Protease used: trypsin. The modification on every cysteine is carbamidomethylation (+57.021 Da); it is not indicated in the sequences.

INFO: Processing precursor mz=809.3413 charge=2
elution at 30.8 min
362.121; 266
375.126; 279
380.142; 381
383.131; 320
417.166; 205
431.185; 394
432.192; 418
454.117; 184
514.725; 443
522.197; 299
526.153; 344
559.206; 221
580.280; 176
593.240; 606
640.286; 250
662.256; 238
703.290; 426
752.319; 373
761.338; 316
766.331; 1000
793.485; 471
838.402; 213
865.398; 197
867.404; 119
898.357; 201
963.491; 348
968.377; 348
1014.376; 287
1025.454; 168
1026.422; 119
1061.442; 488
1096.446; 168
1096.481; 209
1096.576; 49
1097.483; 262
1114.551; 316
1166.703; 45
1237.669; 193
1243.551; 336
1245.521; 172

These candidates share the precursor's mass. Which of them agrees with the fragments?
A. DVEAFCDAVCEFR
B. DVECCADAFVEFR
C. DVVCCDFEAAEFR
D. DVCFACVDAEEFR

D - DVCFACVDAEEFR. Matched b and y ions: 0 for A, 0 for B, 0 for C and 9 for D.

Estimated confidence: very strong
Fragment matches:
b3: 375.13
b4: 522.20
y4: 580.28
b5: 593.24
y6: 766.33
y7: 865.40
y8: 1025.45
y9: 1096.48
y9 isotope: 1097.48
y10: 1243.55